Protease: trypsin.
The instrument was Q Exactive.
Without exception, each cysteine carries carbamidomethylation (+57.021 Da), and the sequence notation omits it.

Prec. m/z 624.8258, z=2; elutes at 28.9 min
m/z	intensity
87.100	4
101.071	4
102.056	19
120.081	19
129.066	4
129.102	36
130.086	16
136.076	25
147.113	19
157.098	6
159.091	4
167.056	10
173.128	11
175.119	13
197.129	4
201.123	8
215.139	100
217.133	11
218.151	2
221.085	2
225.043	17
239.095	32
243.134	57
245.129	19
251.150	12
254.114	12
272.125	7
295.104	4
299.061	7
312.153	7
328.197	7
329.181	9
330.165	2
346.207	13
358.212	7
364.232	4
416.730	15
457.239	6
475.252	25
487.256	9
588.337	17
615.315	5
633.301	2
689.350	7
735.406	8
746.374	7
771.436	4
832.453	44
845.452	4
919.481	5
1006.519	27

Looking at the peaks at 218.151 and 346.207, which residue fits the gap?
Taking the difference yields 128.056, in agreement with glutamine (Q), residue mass 128.059.

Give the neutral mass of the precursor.
From (m/z − 1.00728) × 2 we get 1247.637 Da.

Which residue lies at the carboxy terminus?
Lysine, symbol K.

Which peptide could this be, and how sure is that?
LESSPFIEQAK
Match confidence: 99%
Other contenders: none close

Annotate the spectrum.
ion	m/z
y1	147.113
y2	218.151
y3	346.207
y4	475.252
y5	588.337
y6	735.406
y7	832.453
y7++	416.730
y8	919.481
y9	1006.519
b2	243.134
b3	330.165
y1-H2O	129.102
y1-NH3	130.086
y2-NH3	201.123
y3-H2O	328.197
y3-NH3	329.181
y4-H2O	457.239
b3-H2O	312.153
a2	215.139
int. PF-CO	217.133
int. PF	245.129
int. SSP-H2O	254.114
int. SSP	272.125
int. PFI	358.212
int. PFIE	487.256
int. PFIEQ	615.315
immonium Q	101.071
immonium E	102.056
immonium F	120.081

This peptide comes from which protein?
Heat shock protein 83-1 (LMXM_32_0312, E9B3L2), residues 474 to 484.

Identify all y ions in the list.
y1, y2, y3, y4, y5, y6, y7, y8 and y9.

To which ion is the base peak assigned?
At m/z 215.139 the ion is a2, which denotes the first 2 residues (LE), charge 1+, minus CO.

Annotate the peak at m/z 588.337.
m/z 588.337 is identified as y5, representing the last 5 residues (IEQAK), charge 1+.